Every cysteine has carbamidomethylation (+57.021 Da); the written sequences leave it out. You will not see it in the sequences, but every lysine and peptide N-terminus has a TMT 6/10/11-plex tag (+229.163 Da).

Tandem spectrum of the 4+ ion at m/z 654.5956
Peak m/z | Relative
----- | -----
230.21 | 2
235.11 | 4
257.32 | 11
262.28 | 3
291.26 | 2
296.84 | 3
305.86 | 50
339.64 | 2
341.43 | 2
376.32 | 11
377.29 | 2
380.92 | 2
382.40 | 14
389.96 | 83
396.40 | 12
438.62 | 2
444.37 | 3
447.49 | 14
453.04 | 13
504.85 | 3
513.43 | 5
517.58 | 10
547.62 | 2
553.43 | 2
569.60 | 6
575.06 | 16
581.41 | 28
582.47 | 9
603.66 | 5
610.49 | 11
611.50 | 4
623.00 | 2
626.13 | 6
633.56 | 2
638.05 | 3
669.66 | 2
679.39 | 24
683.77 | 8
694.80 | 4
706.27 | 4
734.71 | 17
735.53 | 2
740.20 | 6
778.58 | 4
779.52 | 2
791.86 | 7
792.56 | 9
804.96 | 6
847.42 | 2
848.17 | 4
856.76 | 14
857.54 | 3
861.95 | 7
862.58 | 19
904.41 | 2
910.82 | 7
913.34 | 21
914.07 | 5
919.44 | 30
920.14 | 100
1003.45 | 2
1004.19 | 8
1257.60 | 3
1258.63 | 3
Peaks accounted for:
376.32  y1
513.43  y2
257.32  y2(2+)
610.49  y3
305.86  y3(2+)
778.58  y5
389.96  y5(2+)
447.49  y6(2+)
504.85  y7(2+)
626.13  y9(2+)
734.71  y11(2+)
791.86  y12(2+)
856.76  y13(2+)
913.34  y14(2+)
679.39  y16(3+)
444.37  b2
581.41  b3
396.40  b5(2+)
453.04  b6(2+)
517.58  b7(2+)
575.06  b8(2+)
740.20  b11(2+)
861.95  b13(2+)
919.44  b14(2+)
553.43  a3
377.29  y1 13C
582.47  b3 13C
611.50  y3 13C
779.52  y5 13C
Peptide call: TLHPLLEDGCIEDDPAPHK (0.99)
Mods: only the fixed ones
Calculated monoisotopic mass: 2614.3467 Da
Precursor error: +2.5 ppm
Matched intensity: 63%
Bonds covered: 14 of 18
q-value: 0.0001
Organism: Homo sapiens
Measured neutral mass: 2614.353 Da

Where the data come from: The biological source of the sample is Homo sapiens. Conditions of this sample: run type: fraction series; strain: Jurkat; material: cells; health: T-cell acute lymphoblastic leukemia cell line; time: 4 hours; tmt channels: vehicle (DMSO) x3, ALV1 1 µM, ALV2 1 µM; fraction: 19. Proteolytic enzyme: trypsin. Acquisition details: instrument Orbitrap Fusion Lumos, fragmentation CID. Fragment tolerance: 0.5 m/z.